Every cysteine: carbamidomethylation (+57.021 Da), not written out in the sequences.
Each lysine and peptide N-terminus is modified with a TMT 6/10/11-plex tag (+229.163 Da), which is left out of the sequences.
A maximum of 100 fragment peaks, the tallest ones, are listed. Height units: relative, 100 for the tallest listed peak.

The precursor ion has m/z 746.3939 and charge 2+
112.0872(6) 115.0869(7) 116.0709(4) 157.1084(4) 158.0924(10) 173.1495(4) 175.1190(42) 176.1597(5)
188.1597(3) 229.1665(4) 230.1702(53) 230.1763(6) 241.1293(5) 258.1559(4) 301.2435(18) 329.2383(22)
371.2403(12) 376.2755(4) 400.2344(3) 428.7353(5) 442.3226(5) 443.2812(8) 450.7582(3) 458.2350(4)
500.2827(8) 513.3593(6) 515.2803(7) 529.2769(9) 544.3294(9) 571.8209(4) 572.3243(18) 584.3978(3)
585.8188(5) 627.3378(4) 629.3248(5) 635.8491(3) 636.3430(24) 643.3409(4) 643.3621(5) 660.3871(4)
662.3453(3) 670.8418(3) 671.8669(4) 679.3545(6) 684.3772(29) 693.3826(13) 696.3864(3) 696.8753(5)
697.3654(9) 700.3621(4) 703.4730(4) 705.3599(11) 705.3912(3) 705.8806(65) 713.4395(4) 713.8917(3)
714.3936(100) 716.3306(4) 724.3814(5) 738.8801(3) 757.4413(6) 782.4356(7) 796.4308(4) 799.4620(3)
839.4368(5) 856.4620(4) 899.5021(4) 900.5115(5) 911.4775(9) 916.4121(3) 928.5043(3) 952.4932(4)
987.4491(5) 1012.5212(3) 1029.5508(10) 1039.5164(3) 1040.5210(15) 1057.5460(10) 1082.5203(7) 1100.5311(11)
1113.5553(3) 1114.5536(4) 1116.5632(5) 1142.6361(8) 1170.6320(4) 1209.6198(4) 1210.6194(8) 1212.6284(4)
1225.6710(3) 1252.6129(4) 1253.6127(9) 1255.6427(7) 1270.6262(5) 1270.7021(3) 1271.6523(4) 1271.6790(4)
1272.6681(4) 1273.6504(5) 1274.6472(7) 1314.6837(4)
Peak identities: 175.1190 [y1], 329.2383 [b1], 443.2812 [b2], 572.3243 [b3], 643.3621 [b4], 799.4620 [b5], 400.2344 [b5²⁺], 928.5043 [b6], 1057.5460 [b7], 529.2769 [b7²⁺], 1170.6320 [b8], 585.8188 [b8²⁺], 157.1084 [y1-H2O], 158.0924 [y1-NH3], 258.1559 [y2-CH4SO], 371.2403 [y3-CH4SO], 500.2827 [y4-CH4SO], 629.3248 [y5-CH4SO], 856.4620 [y7-CH4SO], 782.4356 [b5-NH3], 911.4775 [b6-NH3], 1040.5210 [b7-NH3], 301.2435 [a1], 544.3294 [a3], 900.5115 [a6], 1029.5508 [a7], 1142.6361 [a8], 714.3936 [precursor-CH4SO²⁺], 112.0872 [imm(R-NH3)], 230.1702 [cleaved tag]
ID: VNEAREELM(+15.99)R - high
Molecular formula: C58[13C]4H107N18[15N]O21S | Bonds covered: 9 of 9 | Residues the ladder does not order: none

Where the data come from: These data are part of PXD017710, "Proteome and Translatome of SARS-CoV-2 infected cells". The sample was prepared from Homo sapiens. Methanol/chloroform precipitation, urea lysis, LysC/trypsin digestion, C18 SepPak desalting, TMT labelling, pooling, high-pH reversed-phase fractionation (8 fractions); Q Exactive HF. Recorded for this sample: run type: fraction series; material: cells; fraction: 2. Digest: trypsin. Peptides were fragmented with HCD and the spectra were recorded on Q Exactive HF.